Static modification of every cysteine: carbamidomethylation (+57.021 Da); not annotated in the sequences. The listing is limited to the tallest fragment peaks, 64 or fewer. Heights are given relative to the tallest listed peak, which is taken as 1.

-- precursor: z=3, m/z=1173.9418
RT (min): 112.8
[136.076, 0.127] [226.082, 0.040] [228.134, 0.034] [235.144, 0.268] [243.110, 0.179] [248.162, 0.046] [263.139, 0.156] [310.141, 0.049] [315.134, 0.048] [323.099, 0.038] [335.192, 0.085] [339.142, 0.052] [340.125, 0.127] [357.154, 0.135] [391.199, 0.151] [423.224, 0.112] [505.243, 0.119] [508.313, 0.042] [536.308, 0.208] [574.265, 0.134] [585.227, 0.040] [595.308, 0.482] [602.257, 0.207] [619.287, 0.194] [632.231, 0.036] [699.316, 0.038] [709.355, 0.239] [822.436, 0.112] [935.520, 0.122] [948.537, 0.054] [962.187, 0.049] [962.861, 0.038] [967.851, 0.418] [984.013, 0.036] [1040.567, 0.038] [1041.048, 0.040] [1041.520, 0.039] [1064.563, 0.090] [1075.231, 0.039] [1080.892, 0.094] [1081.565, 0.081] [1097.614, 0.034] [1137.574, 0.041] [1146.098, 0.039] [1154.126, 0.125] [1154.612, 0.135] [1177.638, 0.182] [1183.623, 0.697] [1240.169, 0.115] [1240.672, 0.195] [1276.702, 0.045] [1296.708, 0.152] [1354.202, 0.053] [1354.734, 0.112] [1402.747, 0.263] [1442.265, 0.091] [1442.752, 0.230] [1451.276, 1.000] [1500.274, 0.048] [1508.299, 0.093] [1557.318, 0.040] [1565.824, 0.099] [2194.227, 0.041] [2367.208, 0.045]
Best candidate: YVQNNPPDLIPEEDRIVNHVLEILNPYSTK
ID confidence: 99%
Precursor error: -0.3 ppm | Matched intensity: 75% | Bonds covered: 19 of 29 | Neutral mass: 3518.804 Da | Residues whose order the peaks leave open: Y1-V2, P11-D14, R15-H19, P26-Y27, T29-K30
Peak annotations:
248.162  y2
335.192  y3
595.308  y5
709.355  y6
822.436  y7
935.520  y8
1064.563  y9
1177.638  y10
1276.702  y11
948.537  y16++
1183.623  y20++
1240.169  y21++
1296.708  y22++
1354.202  y23++
1402.747  y24++
1451.276  y25++
1508.299  y26++
263.139  b2
391.199  b3
505.243  b4
619.287  b5
1041.520  b9
1442.265  y25-H2O++
1442.752  y25-NH3++
602.257  b5-NH3
699.316  b6-NH3
1137.574  b10-NH3
235.144  a2
228.134  int VQ
243.110  int QN
310.141  int PPD
357.154  int QNN
423.224  int PPDL
536.308  int PPDLI
136.076  Imm-Y
1240.672  y21++ 13C

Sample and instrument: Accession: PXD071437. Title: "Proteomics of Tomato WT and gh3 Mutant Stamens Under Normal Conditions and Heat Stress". The sample was obtained from Solanum lycopersicum. The proteins had been digested by trypsin. Spectrometer: Q Exactive.